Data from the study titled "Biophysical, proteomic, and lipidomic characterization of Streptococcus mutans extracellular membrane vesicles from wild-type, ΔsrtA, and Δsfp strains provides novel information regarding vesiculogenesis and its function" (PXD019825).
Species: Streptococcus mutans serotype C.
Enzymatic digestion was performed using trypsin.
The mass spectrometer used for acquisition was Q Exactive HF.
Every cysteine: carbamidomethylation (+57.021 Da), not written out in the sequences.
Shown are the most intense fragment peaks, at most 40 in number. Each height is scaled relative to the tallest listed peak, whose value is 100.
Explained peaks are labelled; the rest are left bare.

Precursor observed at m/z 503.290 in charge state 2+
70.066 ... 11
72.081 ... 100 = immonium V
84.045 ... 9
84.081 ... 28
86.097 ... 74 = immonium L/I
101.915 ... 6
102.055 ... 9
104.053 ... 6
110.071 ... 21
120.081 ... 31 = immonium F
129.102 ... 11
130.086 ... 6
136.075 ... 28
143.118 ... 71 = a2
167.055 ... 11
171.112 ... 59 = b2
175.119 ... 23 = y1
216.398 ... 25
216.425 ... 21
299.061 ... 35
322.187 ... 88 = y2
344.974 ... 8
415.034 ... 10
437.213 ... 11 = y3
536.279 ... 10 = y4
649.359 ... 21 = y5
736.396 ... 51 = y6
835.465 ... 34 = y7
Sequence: AVVSLVDFR (high)
Mods: none | Molecular formula: C46H76N12O13 | Theoretical neutral mass: 1004.5655 Da | Bonds covered: 7 of 8 | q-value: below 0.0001 | From protein: Probable GTP-binding protein EngB (engB, Q8DUH9) | Protein positions: 112-120 | Organism: Streptococcus mutans | Order not fixed by the main ion series: A1-V2